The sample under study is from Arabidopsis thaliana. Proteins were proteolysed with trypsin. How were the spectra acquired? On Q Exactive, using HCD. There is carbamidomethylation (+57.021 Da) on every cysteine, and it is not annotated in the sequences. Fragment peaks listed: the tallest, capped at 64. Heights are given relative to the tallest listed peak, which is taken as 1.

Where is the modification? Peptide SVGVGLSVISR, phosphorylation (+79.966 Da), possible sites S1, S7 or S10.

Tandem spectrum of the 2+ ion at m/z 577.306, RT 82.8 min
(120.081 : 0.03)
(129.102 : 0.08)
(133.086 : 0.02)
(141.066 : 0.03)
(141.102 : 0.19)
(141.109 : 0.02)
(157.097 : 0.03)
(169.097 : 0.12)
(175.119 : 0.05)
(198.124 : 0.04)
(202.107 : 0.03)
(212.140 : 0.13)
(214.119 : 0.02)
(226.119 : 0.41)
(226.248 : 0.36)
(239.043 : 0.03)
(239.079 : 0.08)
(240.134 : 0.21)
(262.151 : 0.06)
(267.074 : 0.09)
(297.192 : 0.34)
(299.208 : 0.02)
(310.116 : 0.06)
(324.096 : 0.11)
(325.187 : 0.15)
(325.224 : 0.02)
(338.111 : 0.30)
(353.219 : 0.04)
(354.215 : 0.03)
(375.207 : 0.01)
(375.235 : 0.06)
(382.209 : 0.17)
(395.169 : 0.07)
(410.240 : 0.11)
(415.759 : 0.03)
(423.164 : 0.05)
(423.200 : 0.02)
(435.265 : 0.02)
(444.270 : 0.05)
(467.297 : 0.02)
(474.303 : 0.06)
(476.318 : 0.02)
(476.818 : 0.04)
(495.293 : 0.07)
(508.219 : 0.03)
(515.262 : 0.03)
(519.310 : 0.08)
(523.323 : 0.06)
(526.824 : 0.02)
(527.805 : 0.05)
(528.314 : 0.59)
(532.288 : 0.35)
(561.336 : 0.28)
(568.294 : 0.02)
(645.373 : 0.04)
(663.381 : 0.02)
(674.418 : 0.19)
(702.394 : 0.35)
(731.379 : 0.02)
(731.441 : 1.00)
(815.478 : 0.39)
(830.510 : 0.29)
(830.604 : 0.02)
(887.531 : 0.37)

Take y7 at 731.441, y8 at 830.510 and y9 at 887.531: this evidence fits S1 and not S7. Checked against y7 at 731.441, y8 at 830.510 and y9 at 887.531: S1 fits, no fit for S10. With the modification at S1, the peptide reads S[+79.9663]VGVGLSVISR.

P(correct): 99%
Ion assignments: 175.119 [y1 +R], 262.151 [y2 +S], 375.235 [y3 +I], 474.303 [y4 +V], 561.336 [y5 +S], 674.418 [y6 +L], 731.441 [y7 +G], 830.510 [y8 +V], 415.759 [y8²⁺], 887.531 [y9 +G], 444.270 [y9²⁺], 267.074 [b2 +S[+79.9663]V], 324.096 [b3 +G], 423.164 [b4 +V], 435.265 [y9-H2O²⁺], 169.097 [b2-H3PO4], 226.119 [b3-H3PO4], 325.187 [b4-H3PO4], 382.209 [b5-H3PO4], 495.293 [b6-H3PO4], 239.079 [a2], 395.169 [a4], 528.314 [p-H3PO4²⁺], 568.294 [p-H2O²⁺], 129.102 [int. VG-CO], 157.097 [int. VG], 214.119 [int. GVG]